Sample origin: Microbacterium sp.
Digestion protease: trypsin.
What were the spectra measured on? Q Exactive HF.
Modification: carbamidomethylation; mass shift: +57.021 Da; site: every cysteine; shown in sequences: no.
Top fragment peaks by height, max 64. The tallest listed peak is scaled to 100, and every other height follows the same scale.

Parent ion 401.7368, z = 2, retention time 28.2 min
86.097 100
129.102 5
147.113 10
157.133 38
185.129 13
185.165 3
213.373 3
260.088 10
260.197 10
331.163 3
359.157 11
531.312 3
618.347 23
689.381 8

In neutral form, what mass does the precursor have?
801.459 Da; that is (m/z − 1.00728) times 2.

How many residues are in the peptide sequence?
Number of residues: 8.

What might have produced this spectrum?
{"LASGDVIK": 0.99}

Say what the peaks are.
86.097 = imm(L/I), 129.102 = y1-H2O+, 147.113 = y1+, 157.133 = a2+, 185.129 = b2+, 260.088 = internal SGD, 260.197 = y2+, 359.157 = internal SGDV, 531.312 = y5+, 618.347 = y6+, 689.381 = y7+

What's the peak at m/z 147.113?
m/z 147.113, ion y1+, the last residue (K), charge 1+.

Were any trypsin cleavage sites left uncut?
No site was missed.